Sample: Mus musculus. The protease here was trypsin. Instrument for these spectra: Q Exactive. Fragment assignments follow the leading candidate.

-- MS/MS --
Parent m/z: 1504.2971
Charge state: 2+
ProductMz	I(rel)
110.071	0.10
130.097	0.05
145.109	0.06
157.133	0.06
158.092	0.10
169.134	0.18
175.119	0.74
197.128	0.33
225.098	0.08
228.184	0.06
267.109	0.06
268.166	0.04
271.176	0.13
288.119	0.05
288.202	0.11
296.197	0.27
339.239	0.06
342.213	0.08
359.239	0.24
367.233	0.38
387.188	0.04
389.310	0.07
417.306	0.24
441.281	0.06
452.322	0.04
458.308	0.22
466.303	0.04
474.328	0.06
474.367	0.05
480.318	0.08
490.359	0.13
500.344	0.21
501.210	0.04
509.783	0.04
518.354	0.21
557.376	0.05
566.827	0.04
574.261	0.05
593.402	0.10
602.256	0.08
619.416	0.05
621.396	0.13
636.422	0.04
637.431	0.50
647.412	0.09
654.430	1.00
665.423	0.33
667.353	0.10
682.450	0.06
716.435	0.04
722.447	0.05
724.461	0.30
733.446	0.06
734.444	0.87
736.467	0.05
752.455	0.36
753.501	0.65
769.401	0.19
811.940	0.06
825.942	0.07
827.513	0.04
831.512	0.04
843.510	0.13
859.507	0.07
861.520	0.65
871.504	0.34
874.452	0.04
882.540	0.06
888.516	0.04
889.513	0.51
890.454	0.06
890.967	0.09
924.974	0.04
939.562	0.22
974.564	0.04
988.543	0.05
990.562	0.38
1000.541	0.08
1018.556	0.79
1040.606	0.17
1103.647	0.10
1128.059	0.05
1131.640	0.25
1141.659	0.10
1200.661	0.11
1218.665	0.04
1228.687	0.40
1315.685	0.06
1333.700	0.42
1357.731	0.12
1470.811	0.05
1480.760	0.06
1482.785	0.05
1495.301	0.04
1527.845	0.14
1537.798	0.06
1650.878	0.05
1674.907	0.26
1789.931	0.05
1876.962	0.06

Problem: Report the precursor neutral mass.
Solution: The m/z less the proton mass (1.00728), all multiplied by 2, is 3006.580 Da.

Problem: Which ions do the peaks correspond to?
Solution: {"110.07": "Imm-H", "145.11": "cleaved tag", "158.09": "y1-NH3", "169.13": "VP-CO internal", "175.12": "y1", "197.13": "VP internal", "225.10": "SH internal", "267.11": "HE internal", "271.18": "y2-NH3", "288.12": "TGE internal", "288.20": "y2", "296.20": "VPV internal", "342.21": "y3-NH3", "359.24": "y3", "367.23": "PVVA internal", "387.19": "GLES internal", "389.31": "a1", "417.31": "b1", "441.28": "y4-NH3", "458.31": "y4", "480.32": "PVVAI internal", "490.36": "a2", "500.34": "b2-H2O", "501.21": "FSHE internal", "518.35": "b2", "557.38": "y5", "637.43": "a3", "647.41": "b3-H2O", "654.43": "y6", "665.42": "b3", "724.46": "a4", "734.44": "b4-H2O", "736.47": "y7-NH3", "752.46": "b4", "753.50": "y7", "825.94": "b12²⁺", "861.52": "a5", "871.50": "b5-H2O", "882.54": "y8", "889.51": "b5", "890.45": "b13²⁺", "924.97": "b14-H2O²⁺", "939.56": "y9", "990.56": "a6", "1000.54": "b6-H2O", "1018.56": "b6", "1040.61": "y10", "1103.65": "a7", "1128.06": "b18²⁺", "1131.64": "b7", "1141.66": "y11", "1200.66": "b8-H2O", "1218.67": "b8", "1228.69": "y12", "1315.69": "b9-H2O", "1333.70": "b9", "1357.73": "y13", "1470.81": "y14", "1480.76": "b10", "1495.30": "precursor-H2O²⁺", "1527.85": "y15", "1537.80": "b11", "1650.88": "b12", "1674.91": "y16", "1789.93": "y17", "1876.96": "y18"}

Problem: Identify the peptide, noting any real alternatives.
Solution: (itraq4)-K(itraq4)TFSHELSDFGLESTTGEVPVVAIR
Conf.: 0.99

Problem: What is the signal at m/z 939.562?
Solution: The peak at m/z 939.562 belongs to y9, i.e. the last 9 residues (GEVPVVAIR), charge 1+.

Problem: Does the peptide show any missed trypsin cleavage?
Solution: Missed cleavage count: 1; located after K1.

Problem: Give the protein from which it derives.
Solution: Protein disulfide-isomerase A3 (Pdia3, P27773), residues 305 to 329.

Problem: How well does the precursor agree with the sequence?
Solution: A theoretical m/z of 1504.3026 puts the error at -3.6 ppm.